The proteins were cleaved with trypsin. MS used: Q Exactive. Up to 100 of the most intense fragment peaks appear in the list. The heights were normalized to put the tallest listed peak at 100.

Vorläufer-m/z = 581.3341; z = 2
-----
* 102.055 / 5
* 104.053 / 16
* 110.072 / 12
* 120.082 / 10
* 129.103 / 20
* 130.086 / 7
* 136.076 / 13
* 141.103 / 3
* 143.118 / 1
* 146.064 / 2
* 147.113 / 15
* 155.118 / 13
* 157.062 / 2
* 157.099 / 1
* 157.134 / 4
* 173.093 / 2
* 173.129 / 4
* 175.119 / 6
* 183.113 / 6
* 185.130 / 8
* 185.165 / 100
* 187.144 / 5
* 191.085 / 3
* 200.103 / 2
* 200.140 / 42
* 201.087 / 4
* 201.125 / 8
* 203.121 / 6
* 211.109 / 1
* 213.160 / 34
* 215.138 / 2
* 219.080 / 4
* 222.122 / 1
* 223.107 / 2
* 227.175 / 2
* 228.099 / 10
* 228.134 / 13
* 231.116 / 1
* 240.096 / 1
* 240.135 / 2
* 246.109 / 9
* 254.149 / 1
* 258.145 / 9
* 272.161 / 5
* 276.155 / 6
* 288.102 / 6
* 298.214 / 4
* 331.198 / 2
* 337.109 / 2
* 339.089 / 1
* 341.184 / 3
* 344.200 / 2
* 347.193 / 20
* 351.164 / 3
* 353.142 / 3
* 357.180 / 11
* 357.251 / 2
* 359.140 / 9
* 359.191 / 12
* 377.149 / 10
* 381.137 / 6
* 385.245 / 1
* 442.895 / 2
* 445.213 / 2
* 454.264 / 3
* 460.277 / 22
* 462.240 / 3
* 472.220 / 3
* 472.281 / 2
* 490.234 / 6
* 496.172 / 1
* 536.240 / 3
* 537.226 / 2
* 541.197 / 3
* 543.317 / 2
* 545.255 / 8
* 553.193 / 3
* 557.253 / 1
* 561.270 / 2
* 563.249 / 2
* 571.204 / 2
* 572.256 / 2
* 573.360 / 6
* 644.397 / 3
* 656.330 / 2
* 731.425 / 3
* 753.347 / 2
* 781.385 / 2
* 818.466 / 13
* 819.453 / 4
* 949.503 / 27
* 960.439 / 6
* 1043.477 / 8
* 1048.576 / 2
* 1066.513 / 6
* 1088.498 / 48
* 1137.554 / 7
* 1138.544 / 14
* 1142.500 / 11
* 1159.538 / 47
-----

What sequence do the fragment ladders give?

Neutral precursor mass: 1160.654 Da, from m/z 581.3341 at charge 2+.

Reading the y ions from the C-terminus, with water plus a proton (19.018) as the start:
y1 147.113: +128.095 = K
y2 276.155: +129.042 = E
y3 347.193: +71.038 = A
y4 460.277: +113.084 = L/I
y5 573.360: +113.083 = L/I
y6 644.397: +71.037 = A
y7 731.425: +87.028 = S
y8 818.466: +87.041 = S
y9 949.503: +131.037 = M
y10 1048.576: +99.073 = V
From the end of the y ladder to the whole peptide (MH+): 113.08 = L/I

The b series is read from the N-terminus and starts from a proton (1.007):
b2 213.160: +212.153 = a gap that could be L/I + V
b3 344.200: +131.040 = M

Match: IVMSSAILAEK, calculated mass 1160.647 Da. These steps cannot tell L from I.

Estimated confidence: almost certain, 99%
Annotated peaks:
Imm-E	102.055
Imm-M	104.053
y1-H2O	129.103
y1-NH3	130.086
y1	147.113
a2	185.165
b2	213.160
internal SSA-H2O	228.099
internal SSA	246.109
internal SAI-H2O	254.149
y2-H2O	258.145
internal SAI	272.161
y2	276.155
internal AIL	298.214
b3	344.200
y3	347.193
internal SSAI	359.191
internal MSSA	377.149
internal SAIL	385.245
y4	460.277
y5	573.360
y6	644.397
y7	731.425
y8	818.466
y9	949.503
y10	1048.576